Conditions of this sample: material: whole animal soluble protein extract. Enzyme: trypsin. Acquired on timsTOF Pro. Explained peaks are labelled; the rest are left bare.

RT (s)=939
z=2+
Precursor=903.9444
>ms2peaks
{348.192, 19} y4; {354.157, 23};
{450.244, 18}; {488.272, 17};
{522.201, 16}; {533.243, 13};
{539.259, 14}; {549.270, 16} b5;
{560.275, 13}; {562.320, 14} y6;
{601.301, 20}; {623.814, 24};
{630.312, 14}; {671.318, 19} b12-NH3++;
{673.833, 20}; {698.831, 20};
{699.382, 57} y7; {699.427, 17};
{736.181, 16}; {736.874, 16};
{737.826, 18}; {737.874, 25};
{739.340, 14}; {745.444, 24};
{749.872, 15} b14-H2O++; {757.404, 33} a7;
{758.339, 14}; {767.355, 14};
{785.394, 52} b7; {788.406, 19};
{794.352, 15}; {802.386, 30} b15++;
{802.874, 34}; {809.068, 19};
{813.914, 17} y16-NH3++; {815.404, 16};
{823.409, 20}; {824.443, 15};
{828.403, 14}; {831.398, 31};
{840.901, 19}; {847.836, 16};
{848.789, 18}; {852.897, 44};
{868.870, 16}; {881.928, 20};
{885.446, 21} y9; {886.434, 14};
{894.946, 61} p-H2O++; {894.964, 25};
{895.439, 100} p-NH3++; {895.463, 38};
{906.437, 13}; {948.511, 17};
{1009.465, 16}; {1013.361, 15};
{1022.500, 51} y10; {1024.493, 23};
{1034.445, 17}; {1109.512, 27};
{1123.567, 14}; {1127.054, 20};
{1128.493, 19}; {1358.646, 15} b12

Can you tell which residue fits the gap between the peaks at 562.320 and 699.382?
With a residue mass of 137.059, histidine (H) matches the gap of 137.062.

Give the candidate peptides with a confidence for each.
YAVNTHVHADHITGSGK
Confidence: 99%